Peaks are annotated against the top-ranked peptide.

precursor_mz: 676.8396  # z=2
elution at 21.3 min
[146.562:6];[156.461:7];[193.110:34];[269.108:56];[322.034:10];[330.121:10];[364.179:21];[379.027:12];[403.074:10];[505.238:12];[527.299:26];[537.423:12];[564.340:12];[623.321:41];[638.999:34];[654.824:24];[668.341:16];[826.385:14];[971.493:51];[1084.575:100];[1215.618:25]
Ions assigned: 527.299 [y5], 971.493 [y9], 1084.575 [y10], 1215.618 [y11], 269.108 [b2], 826.385 [b7], 364.179 [b3-H2O]
Proposed sequence: HMLSQQTPGTPR (90%)
PTMs: none
Calculated monoisotopic mass: 1351.6667 Da
Precursor mass error: -1.5 ppm
Order taken from the database: S4-T7, P8-R12

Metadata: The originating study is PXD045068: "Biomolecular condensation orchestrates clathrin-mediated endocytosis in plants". The sample analysed here came from Arabidopsis thaliana. PSB-D Arabidopsis cell suspension cultures expressing AtEH1-linker-TurboID; biotinylated proteins streptavidin-enriched and digested; LC-MS/MS on Q Exactive; Mascot search; enrichment scored against unrelated-bait TurboID datasets. The sample: strain: PSB-D; material: cell suspension culture. Cleavage enzyme: trypsin. Analysis was carried out on Q Exactive.